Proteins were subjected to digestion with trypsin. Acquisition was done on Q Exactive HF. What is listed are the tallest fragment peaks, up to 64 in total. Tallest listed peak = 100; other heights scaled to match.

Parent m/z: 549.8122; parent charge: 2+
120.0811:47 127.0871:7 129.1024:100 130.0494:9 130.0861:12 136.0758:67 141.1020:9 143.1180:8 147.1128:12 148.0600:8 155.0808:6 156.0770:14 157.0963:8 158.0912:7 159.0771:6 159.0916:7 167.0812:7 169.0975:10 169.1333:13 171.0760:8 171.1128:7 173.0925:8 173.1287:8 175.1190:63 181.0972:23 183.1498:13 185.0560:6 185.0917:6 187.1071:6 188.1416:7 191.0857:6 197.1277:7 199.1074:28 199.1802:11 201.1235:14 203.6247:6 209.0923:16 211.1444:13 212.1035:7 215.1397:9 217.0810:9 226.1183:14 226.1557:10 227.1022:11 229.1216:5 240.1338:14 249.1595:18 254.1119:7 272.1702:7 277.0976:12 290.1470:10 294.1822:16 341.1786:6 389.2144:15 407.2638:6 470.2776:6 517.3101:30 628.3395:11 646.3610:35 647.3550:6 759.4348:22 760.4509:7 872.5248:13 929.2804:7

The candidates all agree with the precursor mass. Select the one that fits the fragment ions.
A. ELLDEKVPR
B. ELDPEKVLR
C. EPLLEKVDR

Candidate C, EPLLEKVDR.

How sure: 0.99
Annotated peaks: 158.09 = y1-NH3 | 175.12 = y1 | 199.11 = a2 | 209.09 = b2-H2O | 227.10 = b2 | 290.15 = y2 | 389.21 = y3 | 517.31 = y4 | 628.34 = y5-H2O | 646.36 = y5 | 759.43 = y6 | 872.52 = y7